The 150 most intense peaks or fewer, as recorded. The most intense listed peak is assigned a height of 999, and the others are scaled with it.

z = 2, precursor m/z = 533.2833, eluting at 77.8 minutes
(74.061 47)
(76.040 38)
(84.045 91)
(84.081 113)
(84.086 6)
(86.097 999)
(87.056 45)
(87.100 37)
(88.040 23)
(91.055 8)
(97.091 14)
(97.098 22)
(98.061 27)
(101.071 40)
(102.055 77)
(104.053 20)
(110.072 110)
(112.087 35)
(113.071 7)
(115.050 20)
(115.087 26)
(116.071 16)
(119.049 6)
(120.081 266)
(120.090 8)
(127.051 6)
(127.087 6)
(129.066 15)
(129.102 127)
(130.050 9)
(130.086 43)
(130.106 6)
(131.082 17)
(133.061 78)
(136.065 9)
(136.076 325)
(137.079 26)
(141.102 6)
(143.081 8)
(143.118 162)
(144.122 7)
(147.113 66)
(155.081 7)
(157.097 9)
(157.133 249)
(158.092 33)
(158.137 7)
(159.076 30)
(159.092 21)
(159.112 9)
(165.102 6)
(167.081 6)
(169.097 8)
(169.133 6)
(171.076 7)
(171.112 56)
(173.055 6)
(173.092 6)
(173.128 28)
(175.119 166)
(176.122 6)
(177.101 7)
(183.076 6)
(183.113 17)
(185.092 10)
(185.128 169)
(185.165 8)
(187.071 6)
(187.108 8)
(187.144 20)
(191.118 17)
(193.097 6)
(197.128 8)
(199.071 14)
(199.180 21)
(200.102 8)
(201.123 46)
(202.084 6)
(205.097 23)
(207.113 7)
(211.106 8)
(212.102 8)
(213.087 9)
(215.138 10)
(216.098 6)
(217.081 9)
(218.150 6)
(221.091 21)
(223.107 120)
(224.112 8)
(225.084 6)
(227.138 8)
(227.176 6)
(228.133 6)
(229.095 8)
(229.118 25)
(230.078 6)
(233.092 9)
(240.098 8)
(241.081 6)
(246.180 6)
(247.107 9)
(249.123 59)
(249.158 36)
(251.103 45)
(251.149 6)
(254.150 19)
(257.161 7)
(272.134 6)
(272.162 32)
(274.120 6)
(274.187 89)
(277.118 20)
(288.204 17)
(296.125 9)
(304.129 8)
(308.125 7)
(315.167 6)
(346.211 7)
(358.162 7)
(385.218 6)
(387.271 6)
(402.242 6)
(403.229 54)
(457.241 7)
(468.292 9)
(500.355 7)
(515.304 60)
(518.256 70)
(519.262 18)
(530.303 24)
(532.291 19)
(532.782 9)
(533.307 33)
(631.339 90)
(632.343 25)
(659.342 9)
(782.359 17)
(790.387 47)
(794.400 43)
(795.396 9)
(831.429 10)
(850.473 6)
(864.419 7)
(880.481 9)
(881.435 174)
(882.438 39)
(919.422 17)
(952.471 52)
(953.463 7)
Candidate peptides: {"LASYLEN[Deamidated]VR": "fairly high, 95%"}
Calculated monoisotopic mass: 1064.5502 Da
Explained intensity: 55%
Bond coverage: 7 of 8
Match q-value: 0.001
Marked peaks: 84.045: immonium E-H2O, 86.097: immonium L/I, 87.100: immonium L/I isotope, 102.055: immonium E, 112.087: immonium R-NH3, 131.082: int AS-CO, 136.076: immonium Y, 137.079: immonium Y isotope, 157.133: a2, 158.092: y1-NH3, 158.137: a2 isotope, 159.076: int AS, 175.119: y1, 176.122: y1 isotope, 185.128: b2, 223.107: int SY-CO, 224.112: int SY-CO isotope, 233.092: int SY-H2O, 251.103: int SY, 254.150: b3-H2O, 257.161: y2-NH3, 272.162: b3, 274.187: y2, 358.162: int LEN[Deamidated], 518.256: y4, 519.262: y4 isotope, 631.339: y5, 632.343: y5 isotope, 659.342: b6-H2O, 794.400: y6, 881.435: y7, 882.438: y7 isotope, 952.471: y8

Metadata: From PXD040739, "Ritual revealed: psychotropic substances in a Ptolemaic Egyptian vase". The sample: material: archaeological vase residue (pulverized pottery); extract: SDS digest with trypsin (S-Trap). Cleaved with trypsin. The fragmentation method was HCD, and the measurements were made on Q Exactive Plus.